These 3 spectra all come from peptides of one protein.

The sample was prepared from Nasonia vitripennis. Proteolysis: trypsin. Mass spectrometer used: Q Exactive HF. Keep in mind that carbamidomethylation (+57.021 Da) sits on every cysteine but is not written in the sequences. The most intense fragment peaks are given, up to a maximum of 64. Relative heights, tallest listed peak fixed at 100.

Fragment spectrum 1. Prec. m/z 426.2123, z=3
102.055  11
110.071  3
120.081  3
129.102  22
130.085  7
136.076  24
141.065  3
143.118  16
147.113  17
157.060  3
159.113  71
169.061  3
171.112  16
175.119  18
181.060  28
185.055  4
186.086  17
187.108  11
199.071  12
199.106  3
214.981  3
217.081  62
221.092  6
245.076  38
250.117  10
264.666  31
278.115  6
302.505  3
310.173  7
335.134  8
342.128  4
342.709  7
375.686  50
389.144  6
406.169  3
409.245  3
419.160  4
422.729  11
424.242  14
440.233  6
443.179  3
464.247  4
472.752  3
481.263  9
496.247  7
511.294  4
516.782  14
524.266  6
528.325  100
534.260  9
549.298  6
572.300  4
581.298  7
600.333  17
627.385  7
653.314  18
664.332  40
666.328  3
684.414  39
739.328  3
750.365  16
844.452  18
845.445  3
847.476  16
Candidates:
#1 DEANYGVPQKR, probability 0.99
Explained peaks:
  102.055 imm(E)
  136.076 imm(Y)
  175.119 y1
  186.086 int(AN)
  217.081 a2
  221.092 int(YG)
  245.076 b2
  250.117 int(NY-CO)
  264.666 y4++
  278.115 int(NY)
  335.134 int(NYG)
  342.709 y6++
  406.169 int(ANYG)
  424.242 y7++
  472.752 y8-NH3++
  481.263 y8++
  511.294 y4-NH3
  516.782 y9++
  528.325 y4
  572.300 y10-H2O++
  581.298 y10++
  684.414 y6
  847.476 y7

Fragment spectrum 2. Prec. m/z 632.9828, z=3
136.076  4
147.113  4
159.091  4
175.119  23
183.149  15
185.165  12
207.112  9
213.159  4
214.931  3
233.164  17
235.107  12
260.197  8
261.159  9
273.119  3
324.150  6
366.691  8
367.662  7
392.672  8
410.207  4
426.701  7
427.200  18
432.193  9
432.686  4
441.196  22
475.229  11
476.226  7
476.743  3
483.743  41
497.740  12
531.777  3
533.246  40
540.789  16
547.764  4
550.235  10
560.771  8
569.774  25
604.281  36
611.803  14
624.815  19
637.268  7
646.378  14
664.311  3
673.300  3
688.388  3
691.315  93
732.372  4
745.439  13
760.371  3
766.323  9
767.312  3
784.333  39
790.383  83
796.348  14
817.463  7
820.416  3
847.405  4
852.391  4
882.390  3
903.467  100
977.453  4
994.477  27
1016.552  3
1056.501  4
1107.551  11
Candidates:
#1 FSPNHSNPIIVSAGWDR, probability 0.99
Explained peaks:
  159.091 imm(W)
  175.119 y1
  185.165 int(IV-CO)
  207.112 a2
  213.159 int(IV)
  235.107 b2
  273.119 y2-NH3
  392.672 b7++
  432.193 b8-H2O++
  432.686 b8-NH3++
  441.196 b8++
  476.226 y3
  497.740 b9++
  533.246 y4
  550.235 int(PNHSN)
  604.281 y5
  673.300 y6-H2O
  691.315 y6
  766.323 b7-H2O
  767.312 b7-NH3
  784.333 b7
  790.383 y7
  903.467 y8
  977.453 b9-NH3
  994.477 b9
  1016.552 y9
  1107.551 b10

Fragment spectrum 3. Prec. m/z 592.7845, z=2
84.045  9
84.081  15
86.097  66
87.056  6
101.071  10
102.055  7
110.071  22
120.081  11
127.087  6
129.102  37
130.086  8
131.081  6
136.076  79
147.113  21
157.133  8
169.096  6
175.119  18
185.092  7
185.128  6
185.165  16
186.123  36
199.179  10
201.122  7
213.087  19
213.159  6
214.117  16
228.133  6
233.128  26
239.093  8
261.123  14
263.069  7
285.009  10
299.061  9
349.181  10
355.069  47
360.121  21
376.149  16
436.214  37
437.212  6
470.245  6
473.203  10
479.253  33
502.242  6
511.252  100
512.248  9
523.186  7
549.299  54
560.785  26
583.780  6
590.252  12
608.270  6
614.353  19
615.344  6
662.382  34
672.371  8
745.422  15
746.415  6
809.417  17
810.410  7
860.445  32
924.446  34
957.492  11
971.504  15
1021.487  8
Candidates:
#1 YPDM[Oxidation]ILSSSR, probability 0.99
Explained peaks:
  86.097 imm(L/I)
  136.076 imm(Y)
  175.119 y1
  185.092 int(PD-CO)
  201.122 int(LS)
  213.087 int(PD)
  233.128 a2
  261.123 b2
  263.069 int(DM[Oxidation])
  349.181 y3
  360.121 int(PDM[Oxidation])
  376.149 b3
  436.214 y4
  473.203 int(PDM[Oxidation]I)
  479.253 y9-CH4SO++
  502.242 y9-H2O++
  511.252 y9++
  523.186 b4
  549.299 y5
  560.785 prec-CH4SO++
  583.780 prec-H2O++
  662.382 y6
  745.422 y7-CH4SO
  809.417 y7
  860.445 y8-CH4SO
  924.446 y8
  957.492 y9-CH4SO
  1021.487 y9

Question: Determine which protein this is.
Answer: Small ribosomal subunit protein RACK1 (100117752, A0A7M7QRJ8).

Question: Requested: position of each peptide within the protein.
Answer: YPDMILSSSR (27-36), DEANYGVPQKR (48-58), FSPNHSNPIIVSAGWDR (156-172).

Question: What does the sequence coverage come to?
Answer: Out of 317 residues, 38; that is 12%.